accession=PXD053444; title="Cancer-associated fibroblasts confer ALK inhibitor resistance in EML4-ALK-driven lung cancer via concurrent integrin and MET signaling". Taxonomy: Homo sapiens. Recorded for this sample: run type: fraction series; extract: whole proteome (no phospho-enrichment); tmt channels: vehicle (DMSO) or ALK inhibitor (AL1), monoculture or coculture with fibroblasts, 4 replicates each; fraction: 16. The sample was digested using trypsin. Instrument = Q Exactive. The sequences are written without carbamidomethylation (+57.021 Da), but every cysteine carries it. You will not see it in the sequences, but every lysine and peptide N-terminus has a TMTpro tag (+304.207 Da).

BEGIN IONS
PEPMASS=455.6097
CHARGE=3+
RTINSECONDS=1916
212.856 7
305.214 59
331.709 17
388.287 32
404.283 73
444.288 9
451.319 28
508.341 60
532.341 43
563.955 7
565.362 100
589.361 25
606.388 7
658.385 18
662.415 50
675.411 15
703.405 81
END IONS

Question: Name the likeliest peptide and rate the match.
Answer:
  VQGNPGGK: 99%

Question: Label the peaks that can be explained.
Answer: 305.214 [intact tag], 331.709 [y4^2], 404.283 [b1], 451.319 [y1], 508.341 [y2], 532.341 [b2], 565.362 [y3], 589.361 [b3], 662.415 [y4], 675.411 [a4], 703.405 [b4]